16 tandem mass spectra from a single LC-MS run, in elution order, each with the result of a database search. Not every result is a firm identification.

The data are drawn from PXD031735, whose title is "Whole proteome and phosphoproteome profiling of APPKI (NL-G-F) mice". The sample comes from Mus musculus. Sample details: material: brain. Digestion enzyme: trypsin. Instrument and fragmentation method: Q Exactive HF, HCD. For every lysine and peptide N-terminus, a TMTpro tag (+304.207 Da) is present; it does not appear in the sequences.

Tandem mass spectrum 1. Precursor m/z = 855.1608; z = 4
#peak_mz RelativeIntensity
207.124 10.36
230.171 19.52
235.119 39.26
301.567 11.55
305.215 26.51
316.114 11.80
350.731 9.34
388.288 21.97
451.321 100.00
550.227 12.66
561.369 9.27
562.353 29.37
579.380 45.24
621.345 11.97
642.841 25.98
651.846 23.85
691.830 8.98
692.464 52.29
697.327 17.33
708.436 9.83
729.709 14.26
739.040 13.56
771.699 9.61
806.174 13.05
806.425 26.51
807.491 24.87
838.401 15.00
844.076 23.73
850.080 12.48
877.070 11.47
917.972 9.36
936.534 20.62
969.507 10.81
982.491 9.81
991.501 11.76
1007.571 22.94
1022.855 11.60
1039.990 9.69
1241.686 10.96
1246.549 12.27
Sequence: RRT(ph)QS(ph)SGQDGRPQEEPHAEDLQK
ID confidence: 40%
Close rivals: RRT(ph)QSS(ph)GQDGRPQEEPHAEDLQK (prob. 40%); RRTQS(ph)S(ph)GQDGRPQEEPHAEDLQK (prob. 10%)
Annotation for the leading candidate: int PH-CO 207.124, int PH 235.119, intact tag 305.215, int AED 316.114, b3-H3PO4^2+ 350.731, y1 451.321, int PHAED 550.227, y2-H2O 561.369, y2-NH3 562.353, y2 579.380, y8^2+ 621.345, b9-H3PO4^2+ 691.830, y3 692.464, y4 807.491, y5 936.534, y14^2+ 969.507, y6 1007.571, b15-H3PO4^2+ 1039.990, y8 1241.686

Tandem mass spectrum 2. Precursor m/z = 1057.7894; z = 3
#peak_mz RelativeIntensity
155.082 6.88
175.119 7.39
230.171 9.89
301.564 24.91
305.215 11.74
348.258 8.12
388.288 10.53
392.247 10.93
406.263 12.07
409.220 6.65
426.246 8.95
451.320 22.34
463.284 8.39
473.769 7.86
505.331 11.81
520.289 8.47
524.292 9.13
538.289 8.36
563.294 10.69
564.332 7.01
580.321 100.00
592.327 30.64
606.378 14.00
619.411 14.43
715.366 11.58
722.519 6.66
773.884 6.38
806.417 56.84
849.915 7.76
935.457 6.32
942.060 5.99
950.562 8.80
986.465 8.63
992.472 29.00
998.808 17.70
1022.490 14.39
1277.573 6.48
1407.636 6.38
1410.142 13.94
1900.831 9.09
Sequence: SAEPTREPGAEAES(ph)GS(ph)ESEPEPGPGPR
ID confidence: 85%
Close rivals: SAEPTREPGAEAES(ph)GSES(ph)EPEPGPGPR (prob. 15%)
Annotation for the leading candidate: int PG 155.082, y1 175.119, intact tag 305.215, b1 392.247, y4-NH3 409.220, y4 426.246, b2 463.284, b6^2+ 473.769, b7^2+ 538.289, y6-NH3 563.294, a3 564.332, y6 580.321, b3 592.327, b11^2+ 715.366, y8 806.417, b14-H3PO4^2+ 849.915, y9 935.457, y10 1022.490, y13-H3PO4 1277.573

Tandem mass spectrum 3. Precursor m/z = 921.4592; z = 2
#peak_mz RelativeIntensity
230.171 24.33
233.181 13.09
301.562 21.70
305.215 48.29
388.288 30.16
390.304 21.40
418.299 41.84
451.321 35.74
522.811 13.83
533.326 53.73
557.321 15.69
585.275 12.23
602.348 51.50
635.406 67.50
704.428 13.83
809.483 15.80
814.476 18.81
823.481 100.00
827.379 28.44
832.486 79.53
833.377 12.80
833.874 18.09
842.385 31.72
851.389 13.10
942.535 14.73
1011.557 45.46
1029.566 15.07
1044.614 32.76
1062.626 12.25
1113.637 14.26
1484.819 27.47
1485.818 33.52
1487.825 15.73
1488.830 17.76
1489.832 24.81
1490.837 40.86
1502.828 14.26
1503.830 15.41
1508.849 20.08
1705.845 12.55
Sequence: LDS(ph)PSRS(ph)PSK
ID confidence: 80%
Close rivals: LDS(ph)PSRSPS(ph)K (prob. 15%)
Annotation for the leading candidate: intact tag 305.215, a1 390.304, b1 418.299, y1 451.321, y7-H3PO4^2+ 522.811, b2 533.326, b3-H3PO4 602.348, y3 635.406, y4-H3PO4 704.428, b6-H3PO4 942.535, y7-H3PO4 1044.614

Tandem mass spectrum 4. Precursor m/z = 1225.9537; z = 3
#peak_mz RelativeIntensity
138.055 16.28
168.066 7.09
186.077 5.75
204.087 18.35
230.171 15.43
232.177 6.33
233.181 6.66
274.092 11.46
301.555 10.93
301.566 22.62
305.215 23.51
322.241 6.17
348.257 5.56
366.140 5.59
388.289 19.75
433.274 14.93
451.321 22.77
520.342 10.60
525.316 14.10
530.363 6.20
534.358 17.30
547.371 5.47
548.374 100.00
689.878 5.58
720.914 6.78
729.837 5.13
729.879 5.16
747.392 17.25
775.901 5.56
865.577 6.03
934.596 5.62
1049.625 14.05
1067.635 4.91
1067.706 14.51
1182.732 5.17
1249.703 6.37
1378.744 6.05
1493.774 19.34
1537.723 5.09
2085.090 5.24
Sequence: QKS(ph)DAEEDGVTGSQDEEDSKPK
ID confidence: 99%
Annotation: intact tag 305.215, b1 433.274, y1 451.321, int SK 520.342, b4-H3PO4^2+ 525.316, y2-H2O 530.363, y4^2+ 534.358, y2 548.374, b7-H3PO4^2+ 689.878, y7^2+ 720.914, b8-H3PO4^2+ 747.392, b9-H3PO4^2+ 775.901, b2 865.577, b3-H3PO4 934.596, b4-H3PO4 1049.625, y4 1067.706, y5 1182.732, b6-H3PO4 1249.703, b7-H3PO4 1378.744, b8-H3PO4 1493.774, y14 2085.090

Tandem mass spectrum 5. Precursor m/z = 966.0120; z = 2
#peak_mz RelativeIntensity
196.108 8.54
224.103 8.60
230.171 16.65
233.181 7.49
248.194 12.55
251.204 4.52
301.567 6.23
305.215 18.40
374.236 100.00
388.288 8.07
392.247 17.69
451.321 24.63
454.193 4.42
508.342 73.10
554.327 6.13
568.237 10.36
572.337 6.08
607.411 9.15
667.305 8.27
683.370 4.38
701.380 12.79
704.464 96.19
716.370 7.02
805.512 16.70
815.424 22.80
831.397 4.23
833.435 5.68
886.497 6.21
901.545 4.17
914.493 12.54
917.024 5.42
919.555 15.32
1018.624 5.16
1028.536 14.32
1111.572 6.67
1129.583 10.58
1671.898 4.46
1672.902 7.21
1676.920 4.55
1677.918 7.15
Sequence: SPT(ph)ENVNTPVGK
ID confidence: 60%
Close rivals: S(ph)PTENVNTPVGK (prob. 35%)
Annotation for the leading candidate: intact tag 305.215, b1 392.247, y1 451.321, y2 508.342, b3-H3PO4 572.337, y3 607.411, b4-H3PO4 701.380, y4 704.464, y5 805.512, b5-H3PO4 815.424, y6-H2O 901.545, b6-H3PO4 914.493, precursor-H3PO4^2+ 917.024, y6 919.555, y7 1018.624, b7-H3PO4 1028.536, b8-H3PO4 1129.583

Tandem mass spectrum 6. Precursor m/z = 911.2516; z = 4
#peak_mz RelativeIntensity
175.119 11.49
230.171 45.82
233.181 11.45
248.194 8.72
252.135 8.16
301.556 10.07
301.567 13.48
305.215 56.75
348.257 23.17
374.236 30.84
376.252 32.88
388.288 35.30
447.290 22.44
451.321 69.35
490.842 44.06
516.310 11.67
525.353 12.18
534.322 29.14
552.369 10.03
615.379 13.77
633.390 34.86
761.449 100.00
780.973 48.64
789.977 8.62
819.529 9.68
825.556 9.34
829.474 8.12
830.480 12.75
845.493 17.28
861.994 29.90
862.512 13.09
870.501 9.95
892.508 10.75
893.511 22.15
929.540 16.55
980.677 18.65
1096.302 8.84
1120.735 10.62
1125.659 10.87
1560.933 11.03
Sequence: AASVQPATASKS(ph)PVPSQQAS(ph)PKK
ID confidence: 75%
Close rivals: AASVQPATAS(ph)KSPVPSQQAS(ph)PKK (prob. 15%); AASVQPAT(ph)ASKSPVPSQQAS(ph)PKK (prob. 5%)
Annotation for the leading candidate: intact tag 305.215, a1 348.257, b1 376.252, b2 447.290, y1 451.321, y3^2+ 490.842, b3-H2O 516.310, y4-H3PO4^2+ 525.353, b3 534.322, b4-H2O 615.379, b4 633.390, b5 761.449, y9-H3PO4^2+ 780.973, b12-H3PO4^2+ 845.493, b7 929.540, y3 980.677, y5-H3PO4 1120.735, y9-H3PO4 1560.933

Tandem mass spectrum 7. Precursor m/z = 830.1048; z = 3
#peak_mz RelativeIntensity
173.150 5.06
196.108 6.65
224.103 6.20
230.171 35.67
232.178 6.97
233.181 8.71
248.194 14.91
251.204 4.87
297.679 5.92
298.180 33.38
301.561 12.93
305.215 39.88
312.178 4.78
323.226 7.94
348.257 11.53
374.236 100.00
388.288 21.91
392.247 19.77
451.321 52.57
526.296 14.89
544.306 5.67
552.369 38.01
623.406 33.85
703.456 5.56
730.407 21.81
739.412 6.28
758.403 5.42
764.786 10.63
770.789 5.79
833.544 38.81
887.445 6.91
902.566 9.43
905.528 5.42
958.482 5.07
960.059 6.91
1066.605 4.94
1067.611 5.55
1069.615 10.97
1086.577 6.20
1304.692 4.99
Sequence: S(ph)PGTEEAKS(ph)PLATK
ID confidence: 80%
Close rivals: SPGT(ph)EEAKS(ph)PLATK (prob. 20%)
Annotation for the leading candidate: intact tag 305.215, y1 451.321, y2 552.369, y3 623.406, y8-H3PO4^2+ 703.456, b5-H3PO4 758.403, y5 833.544, b6-H3PO4 887.445, y6-H3PO4 902.566, b7-H3PO4 958.482, y13-H3PO4^2+ 960.059

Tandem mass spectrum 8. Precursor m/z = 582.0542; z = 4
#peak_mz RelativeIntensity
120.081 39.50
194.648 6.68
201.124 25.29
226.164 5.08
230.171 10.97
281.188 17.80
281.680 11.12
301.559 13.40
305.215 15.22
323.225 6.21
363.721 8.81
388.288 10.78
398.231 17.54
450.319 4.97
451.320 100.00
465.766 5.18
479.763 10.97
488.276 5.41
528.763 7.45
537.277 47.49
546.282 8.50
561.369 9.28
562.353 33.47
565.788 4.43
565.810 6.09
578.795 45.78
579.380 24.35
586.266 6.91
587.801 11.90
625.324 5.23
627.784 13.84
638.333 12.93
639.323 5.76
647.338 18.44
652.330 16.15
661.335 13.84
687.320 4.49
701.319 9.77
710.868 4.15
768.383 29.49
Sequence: RQHS(ph)YDTFVDLQK
ID confidence: 99%
Annotation: imm(F) 120.081, y1^2+ 226.164, y2-NH3^2+ 281.680, intact tag 305.215, b3^2+ 363.721, b4-H3PO4^2+ 398.231, y1 451.320, b5-H3PO4^2+ 479.763, b6-H3PO4^2+ 537.277, y2-H2O 561.369, y2-NH3 562.353, y2 579.380, b6^2+ 586.266, b7-H3PO4^2+ 587.801, b7-H2O^2+ 627.784, b8-H3PO4^2+ 661.335, b8-H2O^2+ 701.319, b9-H3PO4^2+ 710.868, b10-H3PO4^2+ 768.383

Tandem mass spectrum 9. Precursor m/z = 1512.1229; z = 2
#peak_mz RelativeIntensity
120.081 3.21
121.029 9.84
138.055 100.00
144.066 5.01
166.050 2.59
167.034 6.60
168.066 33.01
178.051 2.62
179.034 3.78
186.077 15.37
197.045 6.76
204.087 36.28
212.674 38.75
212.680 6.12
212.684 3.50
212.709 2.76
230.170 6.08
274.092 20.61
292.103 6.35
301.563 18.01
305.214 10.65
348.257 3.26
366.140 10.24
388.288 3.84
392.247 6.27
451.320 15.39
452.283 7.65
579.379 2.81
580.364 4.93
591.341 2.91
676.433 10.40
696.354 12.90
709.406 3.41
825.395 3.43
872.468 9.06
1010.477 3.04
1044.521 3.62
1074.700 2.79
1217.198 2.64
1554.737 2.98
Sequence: FEDEGAGFEES(ph)S(ph)ETGDYEEK
ID confidence: 40%
Close rivals: FEDEGAGFEES(ph)SET(ph)GDYEEK (prob. 25%); FEDEGAGFEESS(ph)ET(ph)GDYEEK (prob. 25%)
Annotation for the leading candidate: imm(F) 120.081, intact tag 305.214, y1 451.320, b1 452.283, y2 580.364, b3 696.354, y3 709.406, b4 825.395, y4 872.468, b7 1010.477, y6 1044.521

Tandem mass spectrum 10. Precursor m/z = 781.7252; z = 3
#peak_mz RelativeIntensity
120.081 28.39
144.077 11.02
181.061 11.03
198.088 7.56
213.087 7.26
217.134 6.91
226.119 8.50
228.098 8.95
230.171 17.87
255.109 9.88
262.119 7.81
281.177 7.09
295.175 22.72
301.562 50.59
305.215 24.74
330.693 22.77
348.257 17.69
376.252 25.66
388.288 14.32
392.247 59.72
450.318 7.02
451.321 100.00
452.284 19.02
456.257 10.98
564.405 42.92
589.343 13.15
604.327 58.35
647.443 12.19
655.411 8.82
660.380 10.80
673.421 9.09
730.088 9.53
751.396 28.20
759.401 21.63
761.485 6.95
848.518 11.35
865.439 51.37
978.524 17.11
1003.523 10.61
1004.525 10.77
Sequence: SPDFNLTGSQS(ph)NM(ox)LK
ID confidence: 55%
Close rivals: SPDFNLTGS(ph)QSNM(ox)LK (prob. 25%); SPDFNLT(ph)GSQSNM(ox)LK (prob. 15%)
Annotation for the leading candidate: imm(F) 120.081, int PD 213.087, int FN 262.119, intact tag 305.215, b1 392.247, y1 451.321, y2 564.405, b3 604.327, y3-CH4SO 647.443, b4 751.396, y4-CH4SO 761.485, b5 865.439, b6 978.524

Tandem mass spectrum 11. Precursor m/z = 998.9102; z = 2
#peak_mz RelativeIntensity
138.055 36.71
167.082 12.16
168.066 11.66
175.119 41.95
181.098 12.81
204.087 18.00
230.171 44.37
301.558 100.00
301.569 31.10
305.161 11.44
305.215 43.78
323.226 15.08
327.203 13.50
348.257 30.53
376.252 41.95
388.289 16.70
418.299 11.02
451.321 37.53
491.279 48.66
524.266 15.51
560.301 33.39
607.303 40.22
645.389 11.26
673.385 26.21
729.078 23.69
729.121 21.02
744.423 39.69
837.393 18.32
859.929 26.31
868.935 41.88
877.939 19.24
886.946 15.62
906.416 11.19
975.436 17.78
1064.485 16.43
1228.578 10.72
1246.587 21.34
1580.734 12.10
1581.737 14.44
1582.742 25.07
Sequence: ADS(ph)LASS(ph)TEM(ox)AMFR
ID confidence: 50%
Close rivals: ADS(ph)LAS(ph)STEM(ox)AMFR (prob. 30%); ADS(ph)LASST(ph)EM(ox)AMFR (prob. 20%)
Annotation for the leading candidate: y1 175.119, y2-NH3 305.161, intact tag 305.215, a1 348.257, b1 376.252, b2 491.279, y4 524.266, b3-H3PO4 560.301, y5-CH4SO 607.303, b4-H3PO4 673.385, b5-H3PO4 744.423, y7-CH4SO 837.393

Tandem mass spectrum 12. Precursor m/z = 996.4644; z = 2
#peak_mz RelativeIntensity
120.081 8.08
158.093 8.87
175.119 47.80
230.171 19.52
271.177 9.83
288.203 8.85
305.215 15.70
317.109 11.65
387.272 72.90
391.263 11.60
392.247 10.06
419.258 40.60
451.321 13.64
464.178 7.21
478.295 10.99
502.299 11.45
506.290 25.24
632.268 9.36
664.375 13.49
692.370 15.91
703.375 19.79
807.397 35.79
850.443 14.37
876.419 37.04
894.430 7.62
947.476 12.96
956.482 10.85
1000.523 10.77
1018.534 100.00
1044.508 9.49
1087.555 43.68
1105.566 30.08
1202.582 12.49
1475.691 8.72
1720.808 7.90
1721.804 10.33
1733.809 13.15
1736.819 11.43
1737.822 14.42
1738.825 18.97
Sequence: NSWDS(ph)PAFSNDVIR
ID confidence: 99%
Annotation: imm(F) 120.081, y1-NH3 158.093, y1 175.119, y2-NH3 271.177, y2 288.203, intact tag 305.215, int SND 317.109, y3 387.272, a1 391.263, b1 419.258, int FSND 464.178, a2 478.295, y4 502.299, b2 506.290, int PAFSND 632.268, a3 664.375, b3 692.370, y6 703.375, b4 807.397, y7 850.443, b5-H3PO4 876.419, precursor-H3PO4^2+ 947.476, y9-H2O 1000.523, y9 1018.534, b7-H3PO4 1044.508, y10-H3PO4 1087.555, y11-H3PO4 1202.582, y13-H3PO4 1475.691

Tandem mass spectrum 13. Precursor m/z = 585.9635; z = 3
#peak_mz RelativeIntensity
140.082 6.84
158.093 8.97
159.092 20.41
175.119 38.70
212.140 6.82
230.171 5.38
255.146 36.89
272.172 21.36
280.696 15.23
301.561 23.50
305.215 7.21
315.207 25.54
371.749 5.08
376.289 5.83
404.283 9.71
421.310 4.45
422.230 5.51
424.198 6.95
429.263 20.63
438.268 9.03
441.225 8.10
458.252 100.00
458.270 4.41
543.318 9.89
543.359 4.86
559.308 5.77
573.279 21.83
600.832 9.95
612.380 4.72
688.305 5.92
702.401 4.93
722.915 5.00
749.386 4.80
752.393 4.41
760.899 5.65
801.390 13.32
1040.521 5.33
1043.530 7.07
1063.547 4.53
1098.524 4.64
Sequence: VRS(ph)LDLDDWPR
ID confidence: 99%
Annotation: y1-NH3 158.093, imm(W) 159.092, y1 175.119, y2-NH3 255.146, y2 272.172, b2^2+ 280.696, intact tag 305.215, b3-H3PO4^2+ 315.207, b4-H3PO4^2+ 371.749, a1 376.289, b1 404.283, b5-H3PO4^2+ 429.263, y3-NH3 441.225, y3 458.252, b7-H3PO4^2+ 543.318, b2-NH3 543.359, y4 573.279, b8-H3PO4^2+ 600.832, y5 688.305, y6 801.390, y9-H3PO4 1098.524

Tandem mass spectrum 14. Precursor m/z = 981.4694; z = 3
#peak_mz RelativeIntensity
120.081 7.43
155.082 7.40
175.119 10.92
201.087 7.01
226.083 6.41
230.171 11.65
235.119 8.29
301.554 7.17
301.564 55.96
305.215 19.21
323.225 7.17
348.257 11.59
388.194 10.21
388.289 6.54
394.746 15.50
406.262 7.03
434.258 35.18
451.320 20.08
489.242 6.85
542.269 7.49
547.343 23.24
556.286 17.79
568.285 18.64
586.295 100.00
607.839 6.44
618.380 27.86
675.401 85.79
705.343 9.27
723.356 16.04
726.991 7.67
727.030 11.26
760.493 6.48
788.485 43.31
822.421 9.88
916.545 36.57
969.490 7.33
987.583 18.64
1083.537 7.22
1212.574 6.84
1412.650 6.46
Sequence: ELAGLQASGTEAEAENFVHPTGS(ph)SR
ID confidence: 45%
Close rivals: ELAGLQASGTEAEAENFVHPTGSS(ph)R (prob. 45%); ELAGLQASGTEAEAENFVHPT(ph)GSSR (prob. 10%)
Annotation for the leading candidate: imm(F) 120.081, y1 175.119, int EA 201.087, int HP 235.119, intact tag 305.215, y4-H3PO4 388.194, a1 406.262, b1 434.258, y5-H3PO4 489.242, y10-H3PO4^2+ 542.269, b2 547.343, y6-H3PO4 586.295, b3 618.380, b4 675.401, y7-H3PO4 723.356, a5 760.493, b5 788.485, y8-H3PO4 822.421, b6 916.545, y9-H3PO4 969.490, b7 987.583, y10-H3PO4 1083.537, y11-H3PO4 1212.574, y13-H3PO4 1412.650

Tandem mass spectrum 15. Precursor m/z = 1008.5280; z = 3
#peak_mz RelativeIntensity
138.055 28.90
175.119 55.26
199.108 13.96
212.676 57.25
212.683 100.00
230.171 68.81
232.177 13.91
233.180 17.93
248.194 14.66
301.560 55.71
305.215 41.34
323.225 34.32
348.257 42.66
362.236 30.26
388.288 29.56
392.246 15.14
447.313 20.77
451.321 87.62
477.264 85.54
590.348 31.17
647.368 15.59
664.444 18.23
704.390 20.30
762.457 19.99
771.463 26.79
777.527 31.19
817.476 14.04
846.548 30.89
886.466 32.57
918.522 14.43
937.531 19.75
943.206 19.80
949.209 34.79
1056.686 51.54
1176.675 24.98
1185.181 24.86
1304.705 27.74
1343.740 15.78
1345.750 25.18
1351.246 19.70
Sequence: GDIGGLTSALDNQRS(ph)PLS(ph)LGKR
ID confidence: 85%
Close rivals: GDIGGLTS(ph)ALDNQRSPLS(ph)LGKR (prob. 15%)
Annotation for the leading candidate: y1 175.119, intact tag 305.215, b1 362.236, b2 477.264, b3 590.348, b4 647.368, y3 664.444, b5 704.390, y4 777.527, b6 817.476, y5-H3PO4 846.548, b15-H3PO4^2+ 886.466, b7 918.522, y7-H3PO4 1056.686, b11 1304.705

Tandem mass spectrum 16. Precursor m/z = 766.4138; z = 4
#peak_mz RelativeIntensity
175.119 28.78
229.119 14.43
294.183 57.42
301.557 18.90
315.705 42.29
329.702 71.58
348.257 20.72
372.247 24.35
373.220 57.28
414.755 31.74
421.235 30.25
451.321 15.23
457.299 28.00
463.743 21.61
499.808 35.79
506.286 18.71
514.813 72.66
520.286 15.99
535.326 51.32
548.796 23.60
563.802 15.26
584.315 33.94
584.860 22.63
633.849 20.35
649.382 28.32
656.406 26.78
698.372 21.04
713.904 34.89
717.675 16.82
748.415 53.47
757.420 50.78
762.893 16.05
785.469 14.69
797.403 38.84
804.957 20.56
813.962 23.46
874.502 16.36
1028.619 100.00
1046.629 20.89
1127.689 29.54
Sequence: RGS(ph)ALGIGAVEESLIVPGKS(ph)PTR
ID confidence: 98%
Annotation: y1 175.119, int VE 229.119, b3-H3PO4^2+ 294.183, b4-H3PO4^2+ 329.702, y3 373.220, b6-H3PO4^2+ 414.755, b6^2+ 463.743, b8-H3PO4^2+ 499.808, y7-H3PO4^2+ 514.813, b7^2+ 520.286, b9-H3PO4^2+ 535.326, b8^2+ 548.796, y7^2+ 563.802, b9^2+ 584.315, b10-H3PO4^2+ 584.860, b10^2+ 633.849, b11-H3PO4^2+ 649.382, b11^2+ 698.372, b12-H3PO4^2+ 713.904, b13-H3PO4^2+ 757.420, b12^2+ 762.893, y12-H3PO4^2+ 785.469, b13-H2O^2+ 797.403, b14-H3PO4^2+ 813.962, y7-H3PO4 1028.619, y8-H3PO4 1127.689